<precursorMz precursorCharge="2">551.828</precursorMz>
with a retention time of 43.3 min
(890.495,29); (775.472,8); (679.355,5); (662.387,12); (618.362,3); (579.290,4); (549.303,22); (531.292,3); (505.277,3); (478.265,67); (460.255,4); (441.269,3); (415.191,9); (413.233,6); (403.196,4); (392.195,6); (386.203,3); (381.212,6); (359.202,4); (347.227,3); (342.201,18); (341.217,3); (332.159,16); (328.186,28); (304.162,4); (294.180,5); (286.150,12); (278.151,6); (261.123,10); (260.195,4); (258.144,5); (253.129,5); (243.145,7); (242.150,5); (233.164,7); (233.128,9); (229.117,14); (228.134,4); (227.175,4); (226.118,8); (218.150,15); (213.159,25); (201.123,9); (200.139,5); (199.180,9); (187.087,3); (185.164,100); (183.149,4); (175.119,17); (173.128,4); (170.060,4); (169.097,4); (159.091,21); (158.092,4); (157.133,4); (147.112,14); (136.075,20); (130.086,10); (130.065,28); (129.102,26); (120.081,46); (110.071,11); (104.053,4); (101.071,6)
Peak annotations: none made
Candidates: no confident match
Neutral mass: 1101.641 Da

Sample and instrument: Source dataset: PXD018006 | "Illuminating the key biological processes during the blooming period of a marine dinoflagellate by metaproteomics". Sample: Prorocentrum donghaiense. Trypsin digestion, Strata-X C18 desalting, high-pH reversed-phase fractionation into 10 fractions, each analysed twice by nano-LC-MS/MS on a Q Exactive HF, data-dependent top-30 acquisition, label-free. Recorded for this sample: material: cells (field phytoplankton); setting: coastal sea, dinoflagellate bloom area; extract: tryptic peptides, high-pH reversed-phase fraction. The protein sample was treated with trypsin for digestion. The instrument was Q Exactive HF, and the fragmentation method was HCD.